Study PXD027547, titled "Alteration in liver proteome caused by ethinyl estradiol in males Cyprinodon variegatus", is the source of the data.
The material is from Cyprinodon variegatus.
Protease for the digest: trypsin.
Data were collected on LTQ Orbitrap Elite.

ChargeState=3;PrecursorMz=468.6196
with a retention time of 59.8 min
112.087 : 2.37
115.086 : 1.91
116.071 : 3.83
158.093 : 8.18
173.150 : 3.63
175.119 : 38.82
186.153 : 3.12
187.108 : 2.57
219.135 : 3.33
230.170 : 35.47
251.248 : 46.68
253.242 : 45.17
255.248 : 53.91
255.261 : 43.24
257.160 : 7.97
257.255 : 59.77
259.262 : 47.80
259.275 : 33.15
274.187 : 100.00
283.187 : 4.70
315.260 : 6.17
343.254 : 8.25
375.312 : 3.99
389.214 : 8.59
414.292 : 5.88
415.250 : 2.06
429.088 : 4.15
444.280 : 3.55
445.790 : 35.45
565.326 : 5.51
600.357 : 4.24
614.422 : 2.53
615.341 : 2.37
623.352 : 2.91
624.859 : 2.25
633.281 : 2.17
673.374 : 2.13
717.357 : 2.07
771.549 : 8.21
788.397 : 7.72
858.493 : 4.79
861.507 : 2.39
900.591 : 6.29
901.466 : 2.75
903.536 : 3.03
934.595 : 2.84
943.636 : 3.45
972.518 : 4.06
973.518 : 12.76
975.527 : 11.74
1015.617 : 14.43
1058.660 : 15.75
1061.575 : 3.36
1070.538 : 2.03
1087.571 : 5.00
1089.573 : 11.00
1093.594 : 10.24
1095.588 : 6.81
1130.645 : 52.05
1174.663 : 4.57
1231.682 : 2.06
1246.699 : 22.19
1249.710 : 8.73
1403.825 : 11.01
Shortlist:
1. (tmt)-LAK(tmt)EDDVR	90%
Mods: a TMT 6/10/11-plex tag on the N-terminus and a TMT 6/10/11-plex tag on K3
Elemental formula: C55[13C]8H108N14[15N]2O19
Calculated mass: 1402.8186 Da
Precursor error: +13.1 ppm
Explained intensity: 38%
Backbone bonds with an ion: 7 of 7
Protein match: 40S ribosomal protein S6 (A0A3Q2FT16)
Protein positions: 147-154
Termini: one end was not made by the enzyme
Residues the ladder does not order: none
What each peak is: 112.09 [immonium R-NH3], 158.09 [y1-NH3], 175.12 [y1], 230.17 [whole tag], 257.16 [y2-NH3], 274.19 [y2], 315.26 [a1], 343.25 [b1], 389.21 [y3], 414.29 [b2], 633.28 [y5], 673.37 [int. AK(tmt)ED], 717.36 [int. K(tmt)EDD], 771.55 [b3], 900.59 [b4], 973.52 [y6-NH3], 1015.62 [b5], 1061.58 [y7], 1130.65 [b6], 1403.83 [precursor]